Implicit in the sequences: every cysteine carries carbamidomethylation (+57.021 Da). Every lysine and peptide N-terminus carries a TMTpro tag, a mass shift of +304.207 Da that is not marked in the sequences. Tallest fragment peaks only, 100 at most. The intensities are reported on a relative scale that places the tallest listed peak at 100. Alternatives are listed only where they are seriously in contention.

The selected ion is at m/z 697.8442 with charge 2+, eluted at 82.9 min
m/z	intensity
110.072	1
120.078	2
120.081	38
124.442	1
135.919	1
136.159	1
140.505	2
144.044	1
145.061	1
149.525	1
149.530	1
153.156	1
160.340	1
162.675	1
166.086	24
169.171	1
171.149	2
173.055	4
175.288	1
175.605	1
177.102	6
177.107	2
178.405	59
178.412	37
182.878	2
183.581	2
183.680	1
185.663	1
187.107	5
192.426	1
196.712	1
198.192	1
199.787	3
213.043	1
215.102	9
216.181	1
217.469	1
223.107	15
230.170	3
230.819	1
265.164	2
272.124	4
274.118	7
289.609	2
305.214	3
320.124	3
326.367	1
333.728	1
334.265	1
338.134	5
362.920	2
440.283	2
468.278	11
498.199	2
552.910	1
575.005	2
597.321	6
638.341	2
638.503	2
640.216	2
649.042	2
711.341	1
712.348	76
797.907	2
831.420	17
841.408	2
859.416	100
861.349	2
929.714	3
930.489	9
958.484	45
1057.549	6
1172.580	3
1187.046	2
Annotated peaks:
166.09	y1
223.11	y2
338.13	y3
468.28	b1
597.32	b2
712.35	b3
859.42	b4
958.48	b5
1057.55	b6
1172.58	b7
320.12	y3-H2O
841.41	b4-H2O
440.28	a1
831.42	a4
930.49	a5
145.06	internal DG-CO
173.06	internal DG
187.11	internal VD-CO
215.10	internal VD
272.12	internal VDG
120.08	immonium F
305.21	whole tag
Plausible peptides:
- YEDFVVDGF | very strong, 99%
Mods: only the fixed ones; Share of listed intensity explained: 68%; Bonds covered: 8 of 8; Measured neutral mass: 1393.674 Da

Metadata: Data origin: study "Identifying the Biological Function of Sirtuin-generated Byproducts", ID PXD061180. Sample source (organism): Homo sapiens. Recorded for this sample: strain: HCT116; material: cell lysate; extract: soluble fraction after 48-58 °C heat gradient; multiplexed treatments: water control, O-acetyl-ADP-ribose, ADP-ribose, nicotinamide, NAD, AMP (1 mM each). The proteins had been digested by trypsin. The measurements used Orbitrap Fusion Lumos as the mass spectrometer and HCD for fragmentation.